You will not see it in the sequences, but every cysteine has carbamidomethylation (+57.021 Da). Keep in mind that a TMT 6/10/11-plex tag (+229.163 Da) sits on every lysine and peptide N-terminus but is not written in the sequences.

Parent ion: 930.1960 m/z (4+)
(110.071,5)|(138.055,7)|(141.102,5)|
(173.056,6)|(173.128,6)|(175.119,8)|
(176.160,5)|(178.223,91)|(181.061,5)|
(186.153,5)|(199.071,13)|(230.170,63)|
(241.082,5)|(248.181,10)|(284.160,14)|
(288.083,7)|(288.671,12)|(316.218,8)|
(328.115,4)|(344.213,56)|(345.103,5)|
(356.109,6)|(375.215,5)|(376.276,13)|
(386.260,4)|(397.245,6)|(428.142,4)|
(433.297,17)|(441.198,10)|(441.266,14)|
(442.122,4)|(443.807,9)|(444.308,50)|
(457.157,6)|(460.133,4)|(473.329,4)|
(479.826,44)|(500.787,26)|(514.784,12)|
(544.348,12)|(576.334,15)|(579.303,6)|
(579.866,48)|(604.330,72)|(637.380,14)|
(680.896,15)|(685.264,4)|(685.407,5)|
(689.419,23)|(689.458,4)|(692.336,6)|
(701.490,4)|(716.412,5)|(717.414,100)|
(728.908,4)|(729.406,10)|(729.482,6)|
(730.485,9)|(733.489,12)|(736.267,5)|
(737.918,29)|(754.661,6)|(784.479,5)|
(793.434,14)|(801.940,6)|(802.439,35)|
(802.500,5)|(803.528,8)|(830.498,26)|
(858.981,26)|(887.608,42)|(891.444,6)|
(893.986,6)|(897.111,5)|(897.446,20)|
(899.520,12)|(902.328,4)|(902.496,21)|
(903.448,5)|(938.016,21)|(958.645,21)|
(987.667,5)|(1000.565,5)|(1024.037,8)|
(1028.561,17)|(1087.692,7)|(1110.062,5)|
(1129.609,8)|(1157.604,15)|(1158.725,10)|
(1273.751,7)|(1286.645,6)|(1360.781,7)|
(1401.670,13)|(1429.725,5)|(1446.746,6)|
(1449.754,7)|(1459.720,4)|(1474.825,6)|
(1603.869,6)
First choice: NPYLLS[Phospho]EEEDGDGDASIENSDAEAPKGK (high, 99%)
PTMs: phosphorylation on S6
Chemical formula: C146[13C]12H249N35[15N]3O62P
Calculated monoisotopic mass: 3716.7551 Da
Matched intensity: 67%
Bond coverage: 20 of 27
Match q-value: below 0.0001
Protein: Ribosome quality control complex subunit NEMF (Nemf, Q8CCP0)
Taxon: Mus musculus
Measured neutral mass: 3716.755 Da
Identified fragments:
173.056: int. DG
230.170: tag ion
288.083: int. DGD
316.218: a1
344.213: b1
345.103: int. DGDG
376.276: y1
433.297: y2
441.266: b2
444.308: y4++
479.826: y5++
544.348: y6++
576.334: a3
579.866: y7++
604.330: b3
637.380: y8++
680.896: y9++
689.419: a4
717.414: b4
728.908: y10-H2O++
729.406: y10-NH3++
737.918: y10++
793.434: y11-H2O++
802.439: y11++
802.500: a5
830.498: b5
858.981: y12++
887.608: y4
893.986: y13-NH3++
899.520: b6-H3PO4
902.496: y13++
938.016: y14++
958.645: y5
1024.037: y16++
1028.561: b7-H3PO4
1087.692: y6
1110.062: y18++
1157.604: b8-H3PO4
1158.725: y7
1273.751: y8
1286.645: b9-H3PO4
1360.781: y9
1401.670: b10-H3PO4
1474.825: y10
1603.869: y11

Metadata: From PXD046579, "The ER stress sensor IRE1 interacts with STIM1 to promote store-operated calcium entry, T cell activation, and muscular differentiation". The sample was prepared from Mus musculus. Sample conditions: strain: mouse embryonic fibroblasts; material: cells; medium: 25 mM glucose medium; extract: Fe-NTA phosphopeptide enrichment; mixed genotypes: IRE1 knockout and IRE1 knockout with IRE1-HA re-expression. Digestion was done with trypsin. Acquisition: HCD on Orbitrap Fusion Lumos.